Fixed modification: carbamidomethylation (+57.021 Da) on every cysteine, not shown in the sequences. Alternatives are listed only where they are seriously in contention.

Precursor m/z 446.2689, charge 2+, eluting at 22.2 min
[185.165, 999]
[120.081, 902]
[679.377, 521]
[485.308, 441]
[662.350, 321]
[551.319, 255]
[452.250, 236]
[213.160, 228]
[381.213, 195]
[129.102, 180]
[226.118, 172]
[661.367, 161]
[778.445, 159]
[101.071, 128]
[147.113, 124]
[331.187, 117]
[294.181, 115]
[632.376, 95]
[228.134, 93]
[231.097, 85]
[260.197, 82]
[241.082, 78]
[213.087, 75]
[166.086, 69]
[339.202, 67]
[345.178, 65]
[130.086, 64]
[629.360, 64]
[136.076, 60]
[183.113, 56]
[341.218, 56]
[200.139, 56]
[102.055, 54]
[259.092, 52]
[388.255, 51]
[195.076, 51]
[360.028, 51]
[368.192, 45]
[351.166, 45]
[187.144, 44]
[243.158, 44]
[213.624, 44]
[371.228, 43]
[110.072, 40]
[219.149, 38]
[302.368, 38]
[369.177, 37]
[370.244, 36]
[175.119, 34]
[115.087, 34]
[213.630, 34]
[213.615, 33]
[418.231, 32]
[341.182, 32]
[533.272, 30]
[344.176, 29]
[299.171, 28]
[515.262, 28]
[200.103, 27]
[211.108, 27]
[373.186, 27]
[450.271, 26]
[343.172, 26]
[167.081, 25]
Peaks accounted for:
185.165 a2
120.081 imm(F)
679.377 y6
662.350 y6-17
551.319 y5
452.250 y4
213.160 b2
381.213 y3
129.102 y1-18
661.367 y6-18
778.445 y7
101.071 imm(Q)
147.113 y1
331.187 y6-18(2+)
294.181 y2
228.134 int(VQ)
130.086 y1-17
341.218 b3
200.139 int(VQ-28)
299.171 int(QVA)
Assignment: LVQVASFK 99%
Mods: none; Chemical formula: C42H70N10O11; Monoisotopic mass: 890.5226 Da; Share of listed intensity explained: 66%; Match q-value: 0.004; Peptide ends: one end was not made by the enzyme; Residues whose order the peaks leave open: none

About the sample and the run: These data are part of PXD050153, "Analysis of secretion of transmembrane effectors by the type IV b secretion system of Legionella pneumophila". The biological material was derived from Legionella pneumophila. Enzymatic digestion was performed using trypsin. Spectra were recorded on Q Exactive using HCD fragmentation.